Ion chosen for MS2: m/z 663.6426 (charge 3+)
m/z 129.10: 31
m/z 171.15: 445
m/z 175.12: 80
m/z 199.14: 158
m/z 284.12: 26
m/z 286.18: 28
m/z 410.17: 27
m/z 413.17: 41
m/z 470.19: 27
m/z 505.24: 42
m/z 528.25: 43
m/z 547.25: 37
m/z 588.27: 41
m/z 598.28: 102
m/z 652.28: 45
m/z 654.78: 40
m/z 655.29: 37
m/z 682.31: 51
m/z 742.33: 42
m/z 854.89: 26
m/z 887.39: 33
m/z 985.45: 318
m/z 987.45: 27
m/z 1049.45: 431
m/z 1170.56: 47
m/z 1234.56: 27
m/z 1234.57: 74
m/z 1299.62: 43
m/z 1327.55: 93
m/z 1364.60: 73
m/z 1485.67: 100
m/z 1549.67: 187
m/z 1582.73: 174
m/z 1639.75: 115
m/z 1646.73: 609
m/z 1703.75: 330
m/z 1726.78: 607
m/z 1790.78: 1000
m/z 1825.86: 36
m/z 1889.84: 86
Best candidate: VVSGPGEEGKPYHM[+15.9949]SQDR (confident, 99%)
Modified residues: oxidation on M14; Formula: C83H129N25O30S; Matched intensity: 90%; Backbone bonds with an ion: 11 of 17; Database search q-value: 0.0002; Protein match: Polypeptide N-acetylgalactosaminyltransferase (LOC113497274, A0A7E5VWR5); Protein positions: 77-94; Species: Trichoplusia ni
Peak annotations:
m/z 129.10: 31 = none
m/z 171.15: 445 = a2+
m/z 175.12: 80 = y1+
m/z 199.14: 158 = b2+
m/z 284.12: 26 = internal-PGE
m/z 286.18: 28 = b3+
m/z 410.17: 27 = none
m/z 413.17: 41 = internal-PGEE
m/z 470.19: 27 = internal-PGEEG
m/z 505.24: 42 = y4+
m/z 528.25: 43 = none
m/z 547.25: 37 = none
m/z 588.27: 41 = y5-CH4SO+
m/z 598.28: 102 = internal-PGEEGK
m/z 652.28: 45 = y5+
m/z 654.78: 40 = none
m/z 655.29: 37 = none
m/z 682.31: 51 = y11++
m/z 742.33: 42 = none
m/z 854.89: 26 = none
m/z 887.39: 33 = y16-NH3++
m/z 985.45: 318 = y8-CH4SO+
m/z 987.45: 27 = none
m/z 1049.45: 431 = y8+
m/z 1170.56: 47 = none
m/z 1234.56: 27 = none
m/z 1234.57: 74 = y10+
m/z 1299.62: 43 = none
m/z 1327.55: 93 = none
m/z 1364.60: 73 = none
m/z 1485.67: 100 = y13-CH4SO+
m/z 1549.67: 187 = y13+
m/z 1582.73: 174 = y14-CH4SO+
m/z 1639.75: 115 = y15-CH4SO+
m/z 1646.73: 609 = y14+
m/z 1703.75: 330 = y15+
m/z 1726.78: 607 = y16-CH4SO+
m/z 1790.78: 1000 = y16+
m/z 1825.86: 36 = y17-CH4SO+
m/z 1889.84: 86 = y17+

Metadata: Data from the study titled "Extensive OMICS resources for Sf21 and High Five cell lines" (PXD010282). Species in the dataset: Spodoptera frugiperda and Trichoplusia ni. Experimental condition: strain: High Five; material: cells; extract: tryptic peptides, high pH reversed-phase prefractionated; method: MaxQuant Andromeda peak list, HCD FTMS. Enzyme: trypsin. Processing: isotope clusters collapsed and converted to charge 1; other peaks left as measured.